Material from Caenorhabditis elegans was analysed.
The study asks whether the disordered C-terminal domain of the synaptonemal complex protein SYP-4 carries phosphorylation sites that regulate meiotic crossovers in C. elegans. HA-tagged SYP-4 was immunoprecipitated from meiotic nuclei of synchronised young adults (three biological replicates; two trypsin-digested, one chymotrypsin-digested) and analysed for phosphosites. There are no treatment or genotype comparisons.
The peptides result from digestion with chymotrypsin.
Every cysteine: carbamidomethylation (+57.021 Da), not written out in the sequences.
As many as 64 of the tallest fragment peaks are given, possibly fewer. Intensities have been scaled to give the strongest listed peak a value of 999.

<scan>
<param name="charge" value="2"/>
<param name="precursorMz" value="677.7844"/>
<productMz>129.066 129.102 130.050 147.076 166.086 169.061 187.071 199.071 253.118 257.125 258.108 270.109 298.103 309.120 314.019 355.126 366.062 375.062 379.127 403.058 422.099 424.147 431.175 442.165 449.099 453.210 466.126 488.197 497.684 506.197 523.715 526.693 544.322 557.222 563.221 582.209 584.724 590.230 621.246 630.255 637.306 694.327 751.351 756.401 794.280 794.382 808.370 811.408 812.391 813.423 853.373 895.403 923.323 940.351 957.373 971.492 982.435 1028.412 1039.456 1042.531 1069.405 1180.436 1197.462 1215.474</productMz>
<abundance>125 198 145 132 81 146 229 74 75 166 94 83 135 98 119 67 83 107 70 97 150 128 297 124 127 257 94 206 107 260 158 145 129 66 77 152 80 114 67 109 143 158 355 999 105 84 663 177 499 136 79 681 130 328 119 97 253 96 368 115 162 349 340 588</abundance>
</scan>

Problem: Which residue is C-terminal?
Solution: Phenylalanine, written F.

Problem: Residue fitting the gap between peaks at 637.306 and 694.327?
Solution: A gap of 57.021 fits glycine (G), residue mass 57.021.

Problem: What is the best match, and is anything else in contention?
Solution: EGEGSSGGGGRGGGSF
Certainty: firm, 99%

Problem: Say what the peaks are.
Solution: {"166.086": "y1", "169.061": "b2-H2O", "187.071": "b2", "253.118": "y2", "298.103": "b3-H2O", "355.126": "b4-H2O", "637.306": "y7", "694.327": "y8", "751.351": "y9", "808.370": "y10", "895.403": "y11", "982.435": "y12", "1028.412": "b13-NH3", "1039.456": "y13"}

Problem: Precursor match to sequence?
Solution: -0.2 ppm, based on a calculated m/z of 677.7845.

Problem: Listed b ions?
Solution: b2.

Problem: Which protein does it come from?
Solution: Keratin, type I cytoskeletal 10 (KRT10, P13645, Homo sapiens), residues 454 to 469.

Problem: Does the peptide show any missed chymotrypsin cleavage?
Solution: Zero.